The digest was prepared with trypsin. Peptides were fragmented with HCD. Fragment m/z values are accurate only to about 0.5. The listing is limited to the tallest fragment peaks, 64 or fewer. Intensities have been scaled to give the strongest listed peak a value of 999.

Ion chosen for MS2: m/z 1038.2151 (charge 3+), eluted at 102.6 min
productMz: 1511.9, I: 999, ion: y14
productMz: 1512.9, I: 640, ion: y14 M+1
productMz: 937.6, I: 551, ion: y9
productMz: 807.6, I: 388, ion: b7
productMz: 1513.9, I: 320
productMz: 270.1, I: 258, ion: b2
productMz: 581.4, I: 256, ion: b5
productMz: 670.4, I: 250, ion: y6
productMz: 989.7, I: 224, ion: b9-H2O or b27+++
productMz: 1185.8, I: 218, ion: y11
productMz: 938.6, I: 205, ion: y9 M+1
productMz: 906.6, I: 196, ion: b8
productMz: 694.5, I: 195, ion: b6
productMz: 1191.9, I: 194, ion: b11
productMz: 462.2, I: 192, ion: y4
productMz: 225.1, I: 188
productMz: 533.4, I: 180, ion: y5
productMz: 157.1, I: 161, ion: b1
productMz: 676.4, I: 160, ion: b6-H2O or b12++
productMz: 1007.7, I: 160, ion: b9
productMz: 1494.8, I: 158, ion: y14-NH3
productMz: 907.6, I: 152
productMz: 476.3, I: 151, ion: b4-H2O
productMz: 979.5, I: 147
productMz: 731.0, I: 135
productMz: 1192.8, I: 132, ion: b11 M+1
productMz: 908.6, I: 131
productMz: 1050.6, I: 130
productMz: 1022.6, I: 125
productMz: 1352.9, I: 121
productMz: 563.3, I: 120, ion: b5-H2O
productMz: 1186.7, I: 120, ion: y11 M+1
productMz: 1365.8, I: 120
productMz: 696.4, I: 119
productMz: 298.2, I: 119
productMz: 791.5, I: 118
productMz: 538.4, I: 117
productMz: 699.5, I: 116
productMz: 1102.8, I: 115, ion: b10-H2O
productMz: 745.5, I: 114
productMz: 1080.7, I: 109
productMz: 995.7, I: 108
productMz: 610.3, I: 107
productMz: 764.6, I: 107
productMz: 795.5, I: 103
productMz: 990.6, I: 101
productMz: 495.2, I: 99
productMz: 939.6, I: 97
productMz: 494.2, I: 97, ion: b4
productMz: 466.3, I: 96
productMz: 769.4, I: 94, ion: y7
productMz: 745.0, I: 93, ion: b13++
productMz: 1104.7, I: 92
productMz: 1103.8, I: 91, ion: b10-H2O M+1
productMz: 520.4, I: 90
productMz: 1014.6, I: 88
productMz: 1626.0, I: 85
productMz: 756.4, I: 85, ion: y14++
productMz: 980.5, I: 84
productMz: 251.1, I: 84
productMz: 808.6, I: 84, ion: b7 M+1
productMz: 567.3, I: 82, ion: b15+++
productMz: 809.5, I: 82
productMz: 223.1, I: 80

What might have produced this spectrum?
- [Carbamyl]-LLSHSLLVTLAC[Carbamidomethyl]HLPNDFTPAVHASLDK (strong)

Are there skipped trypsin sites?
No site was missed.